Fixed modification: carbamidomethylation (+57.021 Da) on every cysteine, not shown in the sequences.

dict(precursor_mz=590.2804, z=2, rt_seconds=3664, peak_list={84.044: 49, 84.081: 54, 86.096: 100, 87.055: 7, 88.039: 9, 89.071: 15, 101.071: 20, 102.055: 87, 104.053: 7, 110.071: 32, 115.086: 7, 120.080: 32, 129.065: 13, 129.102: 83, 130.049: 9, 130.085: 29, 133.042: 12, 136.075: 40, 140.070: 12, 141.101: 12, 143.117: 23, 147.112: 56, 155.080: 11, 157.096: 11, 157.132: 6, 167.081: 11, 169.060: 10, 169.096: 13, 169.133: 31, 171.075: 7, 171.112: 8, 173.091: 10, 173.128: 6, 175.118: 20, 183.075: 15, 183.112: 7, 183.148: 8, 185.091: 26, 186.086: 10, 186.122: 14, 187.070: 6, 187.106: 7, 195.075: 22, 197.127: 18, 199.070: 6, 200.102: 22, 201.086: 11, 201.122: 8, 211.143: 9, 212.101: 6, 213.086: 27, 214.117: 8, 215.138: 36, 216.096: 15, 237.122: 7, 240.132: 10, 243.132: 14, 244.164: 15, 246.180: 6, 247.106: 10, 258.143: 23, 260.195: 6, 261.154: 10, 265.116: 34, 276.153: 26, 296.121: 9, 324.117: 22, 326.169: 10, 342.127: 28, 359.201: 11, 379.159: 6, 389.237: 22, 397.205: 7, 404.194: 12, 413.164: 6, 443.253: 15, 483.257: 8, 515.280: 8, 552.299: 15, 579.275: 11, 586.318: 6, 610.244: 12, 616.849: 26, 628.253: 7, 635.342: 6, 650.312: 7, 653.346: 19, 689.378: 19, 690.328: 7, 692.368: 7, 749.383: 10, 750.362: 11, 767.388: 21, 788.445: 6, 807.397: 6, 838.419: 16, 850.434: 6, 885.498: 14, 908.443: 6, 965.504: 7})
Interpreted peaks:
* 84.044 = a_1+
* 84.081 = immonium K-NH3
* 86.096 = immonium L/I
* 87.055 = immonium N
* 101.071 = immonium Q
* 102.055 = immonium E
* 129.102 = y_1-H2O+
* 130.085 = y_1-NH3+
* 136.075 = immonium Y
* 147.112 = y_1+
* 185.091 = a_2+
* 195.075 = b_2-H2O+
* 213.086 = b_2+
* 258.143 = y_2-H2O+
* 276.153 = y_2+
* 324.117 = b_3-H2O+
* 342.127 = b_3+
* 379.159 = int. NTY
* 389.237 = y_3+
* 413.164 = b_4+
* 552.299 = y_4+
* 610.244 = b_6-H2O+
* 628.253 = b_6+
* 635.342 = y_5-H2O+
* 653.346 = y_5+
* 749.383 = y_6-H2O+
* 750.362 = y_6-NH3+
* 767.388 = y_6+
* 838.419 = y_7+
Best match: (-17.03)-QTEANTYLEK - 0.99
Mods: cyclisation to pyroglutamate on the N-terminus | Precursor error: +0.6 ppm | Backbone bonds with an ion: 8 of 9 | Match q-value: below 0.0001 | Residues the ladder does not order: Q1-T2

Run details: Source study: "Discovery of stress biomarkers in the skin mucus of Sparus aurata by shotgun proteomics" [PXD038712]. Sample source (organism): Sparus aurata. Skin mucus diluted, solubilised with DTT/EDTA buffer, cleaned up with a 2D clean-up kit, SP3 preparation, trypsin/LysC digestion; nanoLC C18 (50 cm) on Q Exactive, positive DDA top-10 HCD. Recorded for this sample: material: skin mucus; treatment: hypoxia. The protease used was trypsin. Spectra from Q Exactive.